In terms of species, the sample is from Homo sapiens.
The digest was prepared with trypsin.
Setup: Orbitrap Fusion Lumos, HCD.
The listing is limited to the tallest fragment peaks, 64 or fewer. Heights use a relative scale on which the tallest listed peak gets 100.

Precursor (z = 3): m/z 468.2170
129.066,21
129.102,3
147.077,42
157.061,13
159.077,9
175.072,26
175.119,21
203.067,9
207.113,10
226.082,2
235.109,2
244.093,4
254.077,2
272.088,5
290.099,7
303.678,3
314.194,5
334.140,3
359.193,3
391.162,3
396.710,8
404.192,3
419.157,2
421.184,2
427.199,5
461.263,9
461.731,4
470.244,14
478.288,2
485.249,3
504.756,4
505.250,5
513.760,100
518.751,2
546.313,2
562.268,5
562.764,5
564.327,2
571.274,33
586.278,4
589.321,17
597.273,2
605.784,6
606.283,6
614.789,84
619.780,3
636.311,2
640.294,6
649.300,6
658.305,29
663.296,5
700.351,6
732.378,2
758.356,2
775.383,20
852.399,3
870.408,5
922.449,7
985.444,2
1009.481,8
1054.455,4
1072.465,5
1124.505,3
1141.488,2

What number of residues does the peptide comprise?
11 residues.

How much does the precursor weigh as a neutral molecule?
1401.629 Da; that is (m/z − 1.00728) times 3.

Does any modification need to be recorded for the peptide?
Yes, this peptide carries carbamidomethylation on E7.

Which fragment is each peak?
175.119 = y1 +R, 478.288 = y3 +FR, 303.678 = y4^2 +Q, 396.710 = y5^2 +E(+57.02), 470.244 = y6^2 +F, 513.760 = y7^2 +S, 571.274 = y8^2 +D, 614.789 = y9^2 +S, 658.305 = y10^2 +S, 175.072 = b2 +SS, 314.194 = y2-NH3, 461.263 = y3-NH3, 589.321 = y4-NH3, 775.383 = y5-NH3, 922.449 = y6-NH3, 461.731 = y6-NH3^2, 1009.481 = y7-NH3, 504.756 = y7-H2O^2, 505.250 = y7-NH3^2, 1124.505 = y8-NH3, 562.268 = y8-H2O^2, 562.764 = y8-NH3^2, 605.784 = y9-H2O^2, 606.283 = y9-NH3^2, 649.300 = y10-H2O^2, 157.061 = b2-H2O, 244.093 = b3-H2O, 147.077 = a2, 203.067 = SD internal, 207.113 = SF-CO internal, 235.109 = SF internal, 272.088 = SSD-H2O internal, 290.099 = SSD internal, 334.140 = FE(+57.02) internal

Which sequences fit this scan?
  SSSDSFE(+57.02)QFRR (confidence 0.90)